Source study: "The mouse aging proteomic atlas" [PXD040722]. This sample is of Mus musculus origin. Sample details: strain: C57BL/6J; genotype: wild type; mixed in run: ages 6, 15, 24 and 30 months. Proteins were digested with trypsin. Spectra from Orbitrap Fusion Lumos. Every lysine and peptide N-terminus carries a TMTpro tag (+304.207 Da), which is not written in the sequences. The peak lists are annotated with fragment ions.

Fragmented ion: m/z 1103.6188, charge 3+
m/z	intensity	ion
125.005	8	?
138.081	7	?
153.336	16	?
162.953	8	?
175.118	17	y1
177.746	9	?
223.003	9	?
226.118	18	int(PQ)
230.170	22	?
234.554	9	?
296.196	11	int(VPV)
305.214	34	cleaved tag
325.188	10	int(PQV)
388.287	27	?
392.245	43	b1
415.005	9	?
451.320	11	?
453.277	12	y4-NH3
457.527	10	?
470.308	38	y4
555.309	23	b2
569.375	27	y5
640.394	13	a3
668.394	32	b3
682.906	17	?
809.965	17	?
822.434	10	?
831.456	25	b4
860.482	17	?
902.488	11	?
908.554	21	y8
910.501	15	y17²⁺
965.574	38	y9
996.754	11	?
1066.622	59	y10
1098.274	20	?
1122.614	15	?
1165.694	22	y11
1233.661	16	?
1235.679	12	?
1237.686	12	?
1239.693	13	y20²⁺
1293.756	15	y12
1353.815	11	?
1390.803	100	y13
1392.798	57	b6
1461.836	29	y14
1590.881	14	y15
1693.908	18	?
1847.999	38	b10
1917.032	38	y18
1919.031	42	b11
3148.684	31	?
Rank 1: SYIYEKPQTEAPQVTGPIEVPVVR
Confidence in the match: confident, 99%
PTMs: only the fixed ones
Theoretical neutral mass: 3307.8313 Da
Precursor mass error: +1.0 ppm
Share of listed intensity explained: 69%
Bond coverage: 17 of 23
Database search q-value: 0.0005
Protein's organism: Mus musculus
Measured neutral mass: 3307.835 Da